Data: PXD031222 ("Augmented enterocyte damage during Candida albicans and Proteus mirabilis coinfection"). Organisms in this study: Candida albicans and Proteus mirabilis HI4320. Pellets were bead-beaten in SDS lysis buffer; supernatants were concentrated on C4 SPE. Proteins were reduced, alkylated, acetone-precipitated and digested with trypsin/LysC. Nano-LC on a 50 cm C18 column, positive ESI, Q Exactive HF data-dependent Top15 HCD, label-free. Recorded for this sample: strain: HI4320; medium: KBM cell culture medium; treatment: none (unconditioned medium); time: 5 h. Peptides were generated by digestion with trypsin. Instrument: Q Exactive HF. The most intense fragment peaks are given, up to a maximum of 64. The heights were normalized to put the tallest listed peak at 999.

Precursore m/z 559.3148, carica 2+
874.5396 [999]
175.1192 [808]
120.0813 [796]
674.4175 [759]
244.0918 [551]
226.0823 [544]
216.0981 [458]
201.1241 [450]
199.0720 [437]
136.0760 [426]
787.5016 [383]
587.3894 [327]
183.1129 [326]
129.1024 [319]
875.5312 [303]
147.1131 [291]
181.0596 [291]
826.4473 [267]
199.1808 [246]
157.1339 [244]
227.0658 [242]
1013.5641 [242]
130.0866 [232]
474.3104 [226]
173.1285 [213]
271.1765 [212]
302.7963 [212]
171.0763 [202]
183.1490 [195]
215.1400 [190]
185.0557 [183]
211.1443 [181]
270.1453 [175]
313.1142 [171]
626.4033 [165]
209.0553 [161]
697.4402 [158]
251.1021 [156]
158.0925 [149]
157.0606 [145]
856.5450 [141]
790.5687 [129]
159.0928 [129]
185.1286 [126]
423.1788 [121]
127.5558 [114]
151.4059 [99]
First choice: NESLSLSVLR
Est. probability: 0.99
Error: +1.0 ppm
Protein: Ribonuclease E (rne, B4ETC0)
Protein's organism: Proteus mirabilis
Measured neutral mass: 1116.615 Da
Specificity: one end was not made by the enzyme
Order not shown by the fragments: N1-E2, S7-L9
Identified fragments: {"y(8)": 874.5396, "y(1)": 175.1192, "y(6)": 674.4175, "b(2)": 244.0918, "b(2)-H2O": 226.0823, "a(2)": 216.0981, "int SL": 201.1241, "y(7)": 787.5016, "y(5)": 587.3894, "int SL-H2O": 183.1129, "b(2)-NH3": 227.0658, "y(4)": 474.3104, "int SL-CO": 173.1285, "y(2)-NH3": 271.1765, "b(3)-H2O": 313.1142, "y(1)-NH3": 158.0925}